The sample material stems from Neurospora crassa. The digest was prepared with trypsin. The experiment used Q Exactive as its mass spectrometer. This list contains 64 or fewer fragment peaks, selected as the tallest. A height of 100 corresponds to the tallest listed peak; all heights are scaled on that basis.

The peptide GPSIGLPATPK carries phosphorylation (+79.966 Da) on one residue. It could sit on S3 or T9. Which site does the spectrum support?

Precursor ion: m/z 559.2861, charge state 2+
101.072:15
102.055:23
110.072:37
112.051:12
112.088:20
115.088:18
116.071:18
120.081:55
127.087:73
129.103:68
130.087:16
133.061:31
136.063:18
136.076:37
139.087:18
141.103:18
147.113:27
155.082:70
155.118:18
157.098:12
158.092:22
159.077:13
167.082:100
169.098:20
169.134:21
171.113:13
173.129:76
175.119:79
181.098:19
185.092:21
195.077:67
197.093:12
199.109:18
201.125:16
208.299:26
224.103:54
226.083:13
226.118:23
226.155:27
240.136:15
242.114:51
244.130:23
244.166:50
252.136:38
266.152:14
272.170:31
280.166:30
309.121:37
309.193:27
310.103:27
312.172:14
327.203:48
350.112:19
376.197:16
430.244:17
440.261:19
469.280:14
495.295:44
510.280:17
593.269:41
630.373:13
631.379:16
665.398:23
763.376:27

Site assignment: T9 (GPSIGLPAT(+79.97)PK). A fit to b3 at 242.114, y5 at 593.269 and y7 at 763.376 is obtained with T9 and not with S3.

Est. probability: 99%
Ions assigned: 147.113 y1 | 244.166 y2 | 593.269 y5 | 763.376 y7 | 155.082 b2 | 242.114 b3 | 129.103 y1-H2O | 130.087 y1-NH3 | 226.155 y2-H2O | 327.203 y3-H3PO4 | 495.295 y5-H3PO4 | 665.398 y7-H3PO4 | 224.103 b3-H2O | 127.087 a2 | 350.112 internal-PAT(+79.97)